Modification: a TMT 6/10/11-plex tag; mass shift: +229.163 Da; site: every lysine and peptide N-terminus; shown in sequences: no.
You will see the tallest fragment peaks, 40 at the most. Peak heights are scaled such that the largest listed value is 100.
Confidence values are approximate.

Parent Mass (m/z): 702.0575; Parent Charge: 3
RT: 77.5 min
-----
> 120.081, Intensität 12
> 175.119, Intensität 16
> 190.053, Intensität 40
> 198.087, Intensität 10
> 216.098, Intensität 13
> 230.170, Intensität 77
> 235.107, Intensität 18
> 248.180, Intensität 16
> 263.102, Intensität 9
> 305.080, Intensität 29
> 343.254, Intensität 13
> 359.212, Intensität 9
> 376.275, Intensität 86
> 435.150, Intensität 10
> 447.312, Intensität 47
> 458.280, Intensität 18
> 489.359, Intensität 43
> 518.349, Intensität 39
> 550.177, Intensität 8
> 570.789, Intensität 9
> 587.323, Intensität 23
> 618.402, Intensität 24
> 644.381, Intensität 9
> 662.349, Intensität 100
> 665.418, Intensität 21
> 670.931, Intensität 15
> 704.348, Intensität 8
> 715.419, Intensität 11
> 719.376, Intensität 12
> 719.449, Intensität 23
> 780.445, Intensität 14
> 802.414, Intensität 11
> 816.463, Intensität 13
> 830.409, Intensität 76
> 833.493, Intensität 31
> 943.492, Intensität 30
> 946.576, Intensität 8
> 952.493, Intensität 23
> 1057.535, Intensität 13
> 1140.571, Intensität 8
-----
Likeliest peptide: EVEDQLNTLNTELK (almost certain)
Modified residues: only the fixed ones
Elemental formula: C85[13C]8H156N20[15N]2O32
Calculated monoisotopic mass: 2103.1465 Da
Error: +2.0 ppm
Explained intensity: 52%
Bonds covered: 12 of 13
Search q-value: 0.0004
Taxon: Drosophila melanogaster
Measured neutral mass: 2103.151 Da
Order not fixed by the main ion series: D4-Q5
Labelled peaks:
-----
> 120.081, Intensität 12 (?)
> 175.119, Intensität 16 (?)
> 190.053, Intensität 40 (?)
> 198.087, Intensität 10 (internal NT-H2O)
> 216.098, Intensität 13 (internal NT)
> 230.170, Intensität 77 (intact tag)
> 235.107, Intensität 18 (?)
> 248.180, Intensität 16 (?)
> 263.102, Intensität 9 (?)
> 305.080, Intensität 29 (?)
> 343.254, Intensität 13 (?)
> 359.212, Intensität 9 (b_1)
> 376.275, Intensität 86 (y_1)
> 435.150, Intensität 10 (?)
> 447.312, Intensität 47 (?)
> 458.280, Intensität 18 (b_2)
> 489.359, Intensität 43 (y_2)
> 518.349, Intensität 39 (?)
> 550.177, Intensität 8 (?)
> 570.789, Intensität 9 (?)
> 587.323, Intensität 23 (b_3)
> 618.402, Intensität 24 (y_3)
> 644.381, Intensität 9 (?)
> 662.349, Intensität 100 (?)
> 665.418, Intensität 21 (?)
> 670.931, Intensität 15 (?)
> 704.348, Intensität 8 (?)
> 715.419, Intensität 11 (?)
> 719.376, Intensität 12 (?)
> 719.449, Intensität 23 (y_4)
> 780.445, Intensität 14 (?)
> 802.414, Intensität 11 (a_5)
> 816.463, Intensität 13 (y_5-NH3)
> 830.409, Intensität 76 (b_5)
> 833.493, Intensität 31 (y_5)
> 943.492, Intensität 30 (b_6)
> 946.576, Intensität 8 (y_6)
> 952.493, Intensität 23 (?)
> 1057.535, Intensität 13 (b_7)
> 1140.571, Intensität 8 (b_8-H2O)
-----

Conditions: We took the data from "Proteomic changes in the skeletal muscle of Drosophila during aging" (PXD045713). The specimen is from Drosophila melanogaster. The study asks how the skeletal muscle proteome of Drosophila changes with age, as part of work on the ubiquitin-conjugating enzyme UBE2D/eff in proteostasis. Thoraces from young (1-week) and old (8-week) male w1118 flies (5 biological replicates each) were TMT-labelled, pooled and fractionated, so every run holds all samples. Sample conditions: run type: fraction series; strain: w1118; material: thorax (skeletal muscle), male; mixed conditions: age 1 week and 8 weeks; fraction: 6. Enzyme: trypsin. Instrument used: Orbitrap Fusion. Fragmentation used: HCD.